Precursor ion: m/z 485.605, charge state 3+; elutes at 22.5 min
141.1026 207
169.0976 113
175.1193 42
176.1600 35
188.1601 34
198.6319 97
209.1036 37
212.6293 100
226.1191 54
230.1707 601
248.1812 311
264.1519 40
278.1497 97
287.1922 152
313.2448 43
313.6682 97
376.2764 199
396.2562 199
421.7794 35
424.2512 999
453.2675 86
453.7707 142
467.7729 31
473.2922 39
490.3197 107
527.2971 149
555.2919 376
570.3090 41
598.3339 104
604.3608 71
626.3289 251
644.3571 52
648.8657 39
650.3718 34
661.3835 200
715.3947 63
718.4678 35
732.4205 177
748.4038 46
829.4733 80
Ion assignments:
mz,ion
141.1026,internal AP-CO
169.0976,internal AP
212.6293,b2 2+
226.1191,internal PAG
230.1707,tag ion
278.1497,b3 2+
287.1922,b1
313.6682,b4 2+
376.2764,y1
396.2562,a2
424.2512,b2
473.2922,y2-NH3
490.3197,y2
527.2971,a3
555.2919,b3
598.3339,a4
604.3608,y3
626.3289,b4
644.3571,y4-NH3
661.3835,y4
715.3947,y5-NH3
732.4205,y5
829.4733,y6
Ranking: {"[+229.1629]-GHMAPAGNNK[+229.1629]": "very high"}
Modified residues: a TMT 6/10/11-plex tag on the N-terminus and a TMT 6/10/11-plex tag on K10
Chemical formula: C56[13C]8H105N17[15N]2O17S
Theoretical neutral mass: 1453.7866 Da
Bond coverage: 9 of 9
Source protein: Nuclease EXOG, mitochondrial (Exog, Q8C163)
Residues: 139-148
Protein's organism: Mus musculus
Residues whose order the peaks leave open: none

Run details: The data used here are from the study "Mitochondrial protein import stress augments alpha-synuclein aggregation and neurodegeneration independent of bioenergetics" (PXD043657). Organism: Mus musculus. The sample: material: spinal cord, Triton X-100 insoluble fraction; extract: 0.5% Triton X-100 insoluble fraction. The peptides come from proteins digested with trypsin. The peptides were measured on Orbitrap Fusion Lumos.